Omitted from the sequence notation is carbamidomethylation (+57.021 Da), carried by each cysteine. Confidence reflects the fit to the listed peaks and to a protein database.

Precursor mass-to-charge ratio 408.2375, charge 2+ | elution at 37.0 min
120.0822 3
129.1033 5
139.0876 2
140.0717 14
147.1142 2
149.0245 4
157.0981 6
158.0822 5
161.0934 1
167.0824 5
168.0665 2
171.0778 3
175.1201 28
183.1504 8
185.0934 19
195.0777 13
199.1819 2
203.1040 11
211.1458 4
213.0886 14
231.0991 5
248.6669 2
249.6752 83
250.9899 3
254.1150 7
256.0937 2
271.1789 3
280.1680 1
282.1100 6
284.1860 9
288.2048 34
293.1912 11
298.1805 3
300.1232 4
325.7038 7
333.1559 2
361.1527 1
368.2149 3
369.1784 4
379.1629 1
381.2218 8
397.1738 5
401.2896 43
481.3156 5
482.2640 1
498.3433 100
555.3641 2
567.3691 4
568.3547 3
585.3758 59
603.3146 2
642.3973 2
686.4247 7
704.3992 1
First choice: ETSPLLR [0.98]
Modifications: none
Molecular formula: C35H62N10O12
Share of listed intensity explained: 81%
Bond coverage: 6 of 6
Neutral mass: 814.460 Da
Order not shown by the fragments: none
Peak labels: 157.0981 internal SP-CO | 167.0824 internal SP-H2O | 175.1201 y1 | 183.1504 internal PL-CO | 185.0934 internal SP | 203.1040 a2 | 211.1458 internal PL | 213.0886 b2-H2O | 231.0991 b2 | 249.6752 y4++ | 271.1789 y2-NH3 | 280.1680 internal SPL-H2O | 284.1860 y5-H2O++ | 288.2048 y2 | 293.1912 y5++ | 298.1805 internal SPL | 300.1232 b3-H2O | 397.1738 b4-H2O | 401.2896 y3 | 481.3156 y4-NH3 | 498.3433 y4 | 567.3691 y5-H2O | 568.3547 y5-NH3 | 585.3758 y5 | 686.4247 y6

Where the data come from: The sample was taken from Homo sapiens. Fragmentation type: HCD.